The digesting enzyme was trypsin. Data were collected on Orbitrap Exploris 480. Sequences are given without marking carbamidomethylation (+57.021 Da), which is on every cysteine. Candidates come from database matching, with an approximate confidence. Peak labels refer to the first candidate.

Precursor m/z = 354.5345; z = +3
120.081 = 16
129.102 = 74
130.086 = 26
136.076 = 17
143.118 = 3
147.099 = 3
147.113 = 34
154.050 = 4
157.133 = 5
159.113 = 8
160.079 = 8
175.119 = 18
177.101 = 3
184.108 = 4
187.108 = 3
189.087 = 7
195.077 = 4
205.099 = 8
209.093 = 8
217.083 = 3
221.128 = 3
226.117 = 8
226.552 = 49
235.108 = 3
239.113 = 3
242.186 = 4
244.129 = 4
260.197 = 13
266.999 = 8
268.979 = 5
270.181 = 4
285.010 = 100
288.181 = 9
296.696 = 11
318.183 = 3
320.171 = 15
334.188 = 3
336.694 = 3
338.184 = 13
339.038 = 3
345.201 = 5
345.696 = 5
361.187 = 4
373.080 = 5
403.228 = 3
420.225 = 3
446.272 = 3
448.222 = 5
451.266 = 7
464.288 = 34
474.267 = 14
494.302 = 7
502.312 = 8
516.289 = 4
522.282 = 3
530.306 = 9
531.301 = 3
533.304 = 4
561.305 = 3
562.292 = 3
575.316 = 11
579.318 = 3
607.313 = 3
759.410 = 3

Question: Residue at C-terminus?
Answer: Lysine, written K.

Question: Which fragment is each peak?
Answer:
m/z 147.113: y1
m/z 320.171: b2
m/z 530.306: b4
m/z 334.188: b5++
m/z 129.102: y1-H2O
m/z 130.086: y1-NH3
m/z 502.312: a4
m/z 531.301: p++
m/z 120.081: Imm-F
m/z 136.076: Imm-Y

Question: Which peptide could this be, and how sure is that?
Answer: RYPIHTFK (95%)

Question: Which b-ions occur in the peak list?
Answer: b2, b4 and b5.

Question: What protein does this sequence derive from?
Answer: Hydroxyacid dehydrogenase (CBS1_01925, A0ABX5QQI4), residues 273 to 280.